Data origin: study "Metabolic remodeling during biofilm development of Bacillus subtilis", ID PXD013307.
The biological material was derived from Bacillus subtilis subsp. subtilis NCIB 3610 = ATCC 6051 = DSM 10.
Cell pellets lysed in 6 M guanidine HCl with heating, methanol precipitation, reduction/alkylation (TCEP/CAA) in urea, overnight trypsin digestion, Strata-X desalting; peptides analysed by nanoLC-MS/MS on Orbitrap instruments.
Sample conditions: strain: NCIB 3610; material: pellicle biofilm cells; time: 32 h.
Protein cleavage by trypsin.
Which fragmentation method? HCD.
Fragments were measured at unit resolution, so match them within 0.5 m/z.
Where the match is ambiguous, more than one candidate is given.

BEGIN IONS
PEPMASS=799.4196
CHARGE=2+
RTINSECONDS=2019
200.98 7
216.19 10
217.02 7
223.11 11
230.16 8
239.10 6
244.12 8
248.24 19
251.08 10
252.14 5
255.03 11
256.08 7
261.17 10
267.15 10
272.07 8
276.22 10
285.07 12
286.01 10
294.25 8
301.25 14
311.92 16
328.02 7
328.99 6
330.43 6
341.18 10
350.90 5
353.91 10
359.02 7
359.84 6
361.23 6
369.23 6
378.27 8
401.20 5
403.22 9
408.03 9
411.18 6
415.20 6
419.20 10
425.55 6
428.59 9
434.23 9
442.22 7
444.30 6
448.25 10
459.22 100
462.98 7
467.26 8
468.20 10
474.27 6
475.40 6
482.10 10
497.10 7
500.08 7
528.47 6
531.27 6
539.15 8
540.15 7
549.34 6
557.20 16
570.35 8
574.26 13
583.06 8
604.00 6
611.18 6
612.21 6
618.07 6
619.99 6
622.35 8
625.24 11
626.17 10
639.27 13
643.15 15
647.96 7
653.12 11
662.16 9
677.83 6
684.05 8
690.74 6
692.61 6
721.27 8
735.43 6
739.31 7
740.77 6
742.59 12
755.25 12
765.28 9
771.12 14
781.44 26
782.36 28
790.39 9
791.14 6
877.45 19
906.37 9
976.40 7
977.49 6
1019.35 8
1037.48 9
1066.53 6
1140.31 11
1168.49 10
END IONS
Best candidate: LTDEYVSKIDSVTK
Chance of being right: 99%
Mods: none; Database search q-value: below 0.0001; Residues whose order the peaks leave open: L1-E4, S7-K8, S11-V12, T13-K14
Fragment ions: 459.22: b4; 248.24: y2; 877.45: y8; 434.23: y4; 662.16: y6; 570.35: y10^2; 230.16: y2-18; 721.27: b6; 622.35: b5; 549.34: y5; 531.27: y5-18